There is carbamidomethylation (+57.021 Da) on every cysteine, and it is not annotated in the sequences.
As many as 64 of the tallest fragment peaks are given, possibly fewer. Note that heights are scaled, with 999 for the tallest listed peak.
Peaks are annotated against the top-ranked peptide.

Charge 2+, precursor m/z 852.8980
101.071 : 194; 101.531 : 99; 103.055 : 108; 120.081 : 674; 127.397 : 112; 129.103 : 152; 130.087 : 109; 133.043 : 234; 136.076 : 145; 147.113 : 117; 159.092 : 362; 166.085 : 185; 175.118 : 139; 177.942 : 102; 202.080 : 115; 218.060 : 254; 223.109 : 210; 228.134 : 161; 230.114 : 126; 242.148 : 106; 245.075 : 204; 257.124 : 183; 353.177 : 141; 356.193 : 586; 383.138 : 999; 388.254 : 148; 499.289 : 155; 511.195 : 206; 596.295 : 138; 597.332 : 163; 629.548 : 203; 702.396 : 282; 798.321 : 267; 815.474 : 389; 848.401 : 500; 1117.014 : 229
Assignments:
| m/z | ion |
|---|---|
| 166.085 | y1 +F |
| 223.109 | y2 +G |
| 383.138 | y3 +C |
| 511.195 | y4 +Q |
| 798.321 | y6 +WT |
| 228.134 | b2 +VQ |
| 356.193 | b3 +Q |
| 597.332 | b5 +LQ |
| 218.060 | CG internal |
| 230.114 | TQ internal |
| 242.148 | QL internal |
| 257.124 | QQ internal |
| 101.071 | imm(Q) |
| 120.081 | imm(F) |
| 133.043 | imm(C(cam)) |
| 136.076 | imm(Y) |
| 159.092 | imm(W) |
Match: VQQLQFYWTQCGF
Chance of being right: 99%
Alternatives: none close
Theoretical neutral mass: 1703.7766 Da; Intensity explained: 59%; Backbone bonds with an ion: 8 of 12; Protein: GH13165p (Rsph4a, Q9W1D3); Stretches of unproven order: V1-Q2, L4-Q5, F6-Y7, W8-T9

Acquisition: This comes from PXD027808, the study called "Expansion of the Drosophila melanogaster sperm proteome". Organism(s): Drosophila melanogaster. Sperm in LDS buffer with reducing agent, 1D SDS-PAGE, in-gel trypsin digestion; nano C18 EASY-spray column, 120 min acetonitrile gradient; Q Exactive, data-dependent Top 20 MS/MS. Experimental condition: strain: w1118; material: sperm from seminal vesicles; time: 7 days old; medium: cornmeal medium. Enzymatic digestion was performed using trypsin. Source instrument: Q Exactive.